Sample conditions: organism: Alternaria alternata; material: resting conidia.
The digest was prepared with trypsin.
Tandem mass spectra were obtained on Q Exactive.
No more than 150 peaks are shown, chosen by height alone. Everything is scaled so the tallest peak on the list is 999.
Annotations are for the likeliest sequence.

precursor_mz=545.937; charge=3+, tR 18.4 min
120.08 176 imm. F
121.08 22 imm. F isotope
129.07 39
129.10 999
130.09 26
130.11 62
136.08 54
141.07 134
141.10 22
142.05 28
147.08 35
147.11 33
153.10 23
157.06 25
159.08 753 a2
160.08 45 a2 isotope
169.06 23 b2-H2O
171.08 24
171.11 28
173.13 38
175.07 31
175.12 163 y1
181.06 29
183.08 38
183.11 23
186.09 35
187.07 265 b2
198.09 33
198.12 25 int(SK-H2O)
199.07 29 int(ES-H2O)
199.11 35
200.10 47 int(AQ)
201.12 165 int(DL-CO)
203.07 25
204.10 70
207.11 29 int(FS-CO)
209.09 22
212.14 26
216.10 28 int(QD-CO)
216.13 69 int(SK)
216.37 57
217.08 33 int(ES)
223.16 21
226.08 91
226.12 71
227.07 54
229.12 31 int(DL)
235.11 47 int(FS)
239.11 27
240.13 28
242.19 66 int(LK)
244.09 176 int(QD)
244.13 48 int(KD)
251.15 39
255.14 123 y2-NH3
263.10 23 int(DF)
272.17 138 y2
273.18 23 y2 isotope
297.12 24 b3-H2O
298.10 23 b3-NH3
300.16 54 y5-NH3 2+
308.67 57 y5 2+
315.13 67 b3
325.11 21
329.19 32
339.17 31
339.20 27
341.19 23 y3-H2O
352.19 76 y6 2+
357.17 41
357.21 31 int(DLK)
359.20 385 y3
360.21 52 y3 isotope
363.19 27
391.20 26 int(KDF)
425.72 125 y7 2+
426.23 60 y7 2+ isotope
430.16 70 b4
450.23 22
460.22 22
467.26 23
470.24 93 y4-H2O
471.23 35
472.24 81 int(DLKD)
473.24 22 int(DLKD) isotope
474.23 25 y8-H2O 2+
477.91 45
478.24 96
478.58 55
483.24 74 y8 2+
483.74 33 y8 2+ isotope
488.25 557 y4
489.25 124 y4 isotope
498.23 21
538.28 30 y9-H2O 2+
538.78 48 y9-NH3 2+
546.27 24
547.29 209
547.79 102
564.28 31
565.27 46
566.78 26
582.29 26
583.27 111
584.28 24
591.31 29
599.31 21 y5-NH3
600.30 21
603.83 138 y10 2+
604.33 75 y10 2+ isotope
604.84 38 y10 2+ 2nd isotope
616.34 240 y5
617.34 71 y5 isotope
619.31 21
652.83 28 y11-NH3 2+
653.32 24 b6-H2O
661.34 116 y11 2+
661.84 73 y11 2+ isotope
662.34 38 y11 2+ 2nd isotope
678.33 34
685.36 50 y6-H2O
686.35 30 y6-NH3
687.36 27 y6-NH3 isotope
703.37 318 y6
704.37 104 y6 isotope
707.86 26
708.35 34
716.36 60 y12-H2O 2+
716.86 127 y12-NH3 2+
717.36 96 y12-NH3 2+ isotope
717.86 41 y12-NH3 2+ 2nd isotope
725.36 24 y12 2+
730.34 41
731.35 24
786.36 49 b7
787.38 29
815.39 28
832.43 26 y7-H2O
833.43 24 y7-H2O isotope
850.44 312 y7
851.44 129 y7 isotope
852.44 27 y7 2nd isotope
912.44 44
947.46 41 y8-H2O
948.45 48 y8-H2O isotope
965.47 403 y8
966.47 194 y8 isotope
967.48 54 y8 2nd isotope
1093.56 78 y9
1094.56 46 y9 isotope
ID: DAQDLKDFSKESPR
Reliability: secure, 99%
Modifications: none | Calculated monoisotopic mass: 1634.7900 Da | Share of listed intensity explained: 68% | Neutral mass: 1634.789 Da | Order taken from the database: D1-A2